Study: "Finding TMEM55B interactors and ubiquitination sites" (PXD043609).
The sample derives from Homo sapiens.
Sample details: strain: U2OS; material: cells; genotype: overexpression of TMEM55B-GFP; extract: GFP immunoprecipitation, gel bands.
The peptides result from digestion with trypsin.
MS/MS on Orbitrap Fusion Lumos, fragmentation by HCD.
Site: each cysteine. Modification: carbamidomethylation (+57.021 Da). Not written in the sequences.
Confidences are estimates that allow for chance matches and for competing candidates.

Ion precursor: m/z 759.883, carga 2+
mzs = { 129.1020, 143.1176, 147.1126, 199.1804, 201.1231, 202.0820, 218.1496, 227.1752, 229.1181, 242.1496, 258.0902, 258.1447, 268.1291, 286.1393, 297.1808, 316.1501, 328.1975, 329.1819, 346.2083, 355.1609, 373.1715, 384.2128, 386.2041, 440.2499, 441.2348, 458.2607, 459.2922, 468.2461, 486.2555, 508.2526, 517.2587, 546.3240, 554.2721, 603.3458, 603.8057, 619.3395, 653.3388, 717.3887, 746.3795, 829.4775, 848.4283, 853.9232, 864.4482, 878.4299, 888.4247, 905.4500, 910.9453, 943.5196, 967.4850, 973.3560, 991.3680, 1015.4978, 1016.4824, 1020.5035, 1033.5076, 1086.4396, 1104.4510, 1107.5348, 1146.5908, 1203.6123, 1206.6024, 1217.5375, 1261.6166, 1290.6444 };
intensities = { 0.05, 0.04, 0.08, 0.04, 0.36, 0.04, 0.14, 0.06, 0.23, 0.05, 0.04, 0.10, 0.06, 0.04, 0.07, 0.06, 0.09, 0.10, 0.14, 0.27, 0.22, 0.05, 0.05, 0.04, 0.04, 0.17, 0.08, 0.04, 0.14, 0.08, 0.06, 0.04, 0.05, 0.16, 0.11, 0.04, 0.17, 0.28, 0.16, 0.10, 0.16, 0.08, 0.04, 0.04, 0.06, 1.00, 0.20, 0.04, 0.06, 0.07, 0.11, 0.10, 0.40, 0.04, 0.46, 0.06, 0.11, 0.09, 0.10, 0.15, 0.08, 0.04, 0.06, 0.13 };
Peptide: DLSGLQGMNGSIQAK - 99%
Mods: none
Cleavages seen: 13 of 14
From protein: 1-phosphatidylinositol 3-phosphate 5-kinase (PIKFYVE, Q9Y2I7)
Location: 1109-1123
Species: Homo sapiens
Measured neutral mass: 1517.751 Da
Order taken from the database: D1-L2
Peak annotations:
ion	m/z
y(1)-18	129.1020
y(1)	147.1126
a(2)	201.1231
y(2)	218.1496
b(2)	229.1181
int LQ	242.1496
int LSG	258.1447
b(3)	316.1501
y(3)-18	328.1975
y(3)-17	329.1819
y(3)	346.2083
b(4)-18	355.1609
b(4)	373.1715
int SGLQ	386.2041
a(5)	458.2607
y(4)	459.2922
b(5)-18	468.2461
b(5)	486.2555
y(10)-18(2+)	508.2526
y(10)(2+)	517.2587
y(5)	546.3240
y(6)	603.3458
y(7)	717.3887
y(8)	848.4283
y(9)-17	888.4247
y(9)	905.4500
y(10)-18	1015.4978
y(10)-17	1016.4824
y(10)	1033.5076
y(11)	1146.5908
y(12)	1203.6123
y(13)	1290.6444